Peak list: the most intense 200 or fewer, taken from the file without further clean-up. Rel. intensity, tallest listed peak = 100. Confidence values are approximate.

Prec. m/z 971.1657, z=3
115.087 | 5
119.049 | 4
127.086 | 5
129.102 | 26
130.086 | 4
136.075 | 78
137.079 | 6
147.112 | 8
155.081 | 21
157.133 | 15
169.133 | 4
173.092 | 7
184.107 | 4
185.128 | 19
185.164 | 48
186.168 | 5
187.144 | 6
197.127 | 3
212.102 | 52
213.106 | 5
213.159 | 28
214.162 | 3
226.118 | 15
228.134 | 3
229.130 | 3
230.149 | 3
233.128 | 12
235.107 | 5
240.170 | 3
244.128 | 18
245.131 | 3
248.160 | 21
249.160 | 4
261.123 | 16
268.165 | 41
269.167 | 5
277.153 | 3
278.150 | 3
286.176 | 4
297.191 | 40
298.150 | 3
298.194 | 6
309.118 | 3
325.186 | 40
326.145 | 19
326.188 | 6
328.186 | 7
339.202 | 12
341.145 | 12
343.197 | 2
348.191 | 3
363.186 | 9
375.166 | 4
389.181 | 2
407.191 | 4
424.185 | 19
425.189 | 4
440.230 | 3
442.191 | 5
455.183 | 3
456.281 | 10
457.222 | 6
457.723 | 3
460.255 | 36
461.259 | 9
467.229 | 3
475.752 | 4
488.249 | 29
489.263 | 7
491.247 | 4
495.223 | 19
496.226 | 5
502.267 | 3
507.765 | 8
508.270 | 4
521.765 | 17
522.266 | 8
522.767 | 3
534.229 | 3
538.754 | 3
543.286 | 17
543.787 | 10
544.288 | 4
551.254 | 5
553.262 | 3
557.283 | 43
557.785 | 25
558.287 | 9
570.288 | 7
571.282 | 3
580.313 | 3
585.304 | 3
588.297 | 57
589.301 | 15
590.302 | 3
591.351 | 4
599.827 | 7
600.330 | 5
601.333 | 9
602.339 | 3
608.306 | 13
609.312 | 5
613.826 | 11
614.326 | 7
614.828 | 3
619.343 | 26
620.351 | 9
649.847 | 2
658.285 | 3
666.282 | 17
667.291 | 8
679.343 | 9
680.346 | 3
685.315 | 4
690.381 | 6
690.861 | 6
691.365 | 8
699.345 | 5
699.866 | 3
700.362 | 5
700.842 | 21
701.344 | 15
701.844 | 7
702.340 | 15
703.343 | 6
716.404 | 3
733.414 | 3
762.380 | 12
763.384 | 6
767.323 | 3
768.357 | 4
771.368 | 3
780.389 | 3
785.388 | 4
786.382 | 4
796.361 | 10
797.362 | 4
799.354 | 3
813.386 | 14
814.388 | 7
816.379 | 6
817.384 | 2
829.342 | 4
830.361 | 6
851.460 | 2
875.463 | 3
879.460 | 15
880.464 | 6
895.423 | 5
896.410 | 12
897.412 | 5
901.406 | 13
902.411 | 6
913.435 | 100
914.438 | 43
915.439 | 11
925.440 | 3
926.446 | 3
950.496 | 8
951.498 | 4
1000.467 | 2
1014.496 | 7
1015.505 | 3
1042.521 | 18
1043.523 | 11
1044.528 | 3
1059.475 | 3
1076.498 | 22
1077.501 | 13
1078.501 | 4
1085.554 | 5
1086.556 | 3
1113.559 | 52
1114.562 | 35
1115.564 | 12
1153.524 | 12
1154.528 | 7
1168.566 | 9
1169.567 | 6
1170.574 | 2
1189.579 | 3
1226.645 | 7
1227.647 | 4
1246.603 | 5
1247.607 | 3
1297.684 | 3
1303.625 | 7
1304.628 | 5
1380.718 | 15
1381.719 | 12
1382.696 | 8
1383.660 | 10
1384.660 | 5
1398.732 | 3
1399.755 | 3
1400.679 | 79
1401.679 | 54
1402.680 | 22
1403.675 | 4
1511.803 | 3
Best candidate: LVDKYPYYALATIPGGLYPNNPQDTK [99%]
Calculated mass: 2910.4804 Da
Backbone bonds with an ion: 23 of 25
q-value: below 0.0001
Source protein: Cell surface protein (BB3224, A0A0H3LX87)
Position in protein: 238-263
Protein's organism: Bordetella bronchiseptica
Precursor neutral mass: 2910.475 Da
Assigned peaks: y1 (147.11), y2 (248.16), y3 (363.19), y4 (491.25), y5 (588.30), y6 (702.34), y7 (816.38), y8 (913.44), y8(2+) (457.22), y9 (1076.50), y9(2+) (538.75), y10 (1189.58), y11 (1246.60), y12 (1303.63), y13 (1400.68), y13(2+) (700.84), b2 (213.16), b3 (328.19), b4 (456.28), b5 (619.34), b7 (879.46), b7(2+) (440.23), b8 (1042.52), b8(2+) (521.77), b9 (1113.56), b9(2+) (557.28), b10 (1226.65), b10(2+) (613.83), b11 (1297.68), b12 (1398.73), b12(2+) (699.87), b13 (1511.80), y1-H2O (129.10), y1-NH3 (130.09), y2-H2O (230.15), y3-H2O(2+) (173.09), y5-H2O (570.29), y6-NH3 (685.32), y7-NH3 (799.35), y8-H2O (895.42), y8-NH3 (896.41), y9-NH3 (1059.48), y13-NH3 (1383.66), b5-H2O (601.33), b12-H2O (1380.72), b12-H2O(2+) (690.86), a2 (185.16), a5 (591.35), a7 (851.46), int PG-CO (127.09), int PG (155.08), int AL-CO (157.13), int PN-CO (184.11), int AL (185.13), int PN (212.10), int PQ (226.12), int GGL (228.13), int YP-CO (233.13), int YA (235.11), int DK (244.13), int LY-CO (249.16), int YP (261.12), int IPG (268.17), int LY (277.15), int LAT (286.18), int IPGG (325.19), int PNN (326.15), int PQD (341.15), int VDK (343.20), int YAL (348.19), int YPN (375.17), int DKY (407.19), int YPY (424.19), int PQDT (442.19), int LYPN (488.25), int PYYA (495.22), int PNNPQ (551.25), int PGGLYP (585.30), int PYYAL (608.31), int PNNPQD (666.28), int PYYALA (679.34), immonium Y (136.08), immonium Y M+1 (137.08), a2 M+1 (186.17), int PN M+1 (213.11), b2 M+1 (214.16), int DK M+1 (245.13), int IPG M+1 (269.17), int IPGG M+1 (326.19), int YPY M+1 (425.19), y8(2+) M+1 (457.72), int PYYA M+1 (496.23), b8(2+) M+1 (522.27), b8(2+) M+2 (522.77), b9(2+) M+1 (557.79), b9(2+) M+2 (558.29), y5 M+1 (589.30), y5 M+2 (590.30), b5-H2O M+1 (602.34), int PYYAL M+1 (609.31), b10(2+) M+1 (614.33), b10(2+) M+2 (614.83), b5 M+1 (620.35), int PNNPQD M+1 (667.29), int PYYALA M+1 (680.35), b12-H2O(2+) M+1 (691.37), b12(2+) M+1 (700.36), y13(2+) M+1 (701.34), y13(2+) M+2 (701.84), y6 M+1 (703.34), y7 M+1 (817.38), b7 M+1 (880.46), y8-NH3 M+1 (897.41), y8 M+1 (914.44), y8 M+2 (915.44), b8 M+1 (1043.52), b8 M+2 (1044.53), y9 M+1 (1077.50), y9 M+2 (1078.50), b9 M+1 (1114.56), b9 M+2 (1115.56), b10 M+1 (1227.65), y11 M+1 (1247.61), y12 M+1 (1304.63), b12-H2O M+1 (1381.72), y13-NH3 M+1 (1384.66), y13 M+1 (1401.68), y13 M+2 (1402.68), y13 M+3 (1403.68)

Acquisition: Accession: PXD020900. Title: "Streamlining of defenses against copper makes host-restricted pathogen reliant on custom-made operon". Species: Bordetella bronchiseptica. The sample: material: cells; medium: Stainer-Scholte medium. The peptides come from proteins digested with trypsin. Instrument | Q Exactive.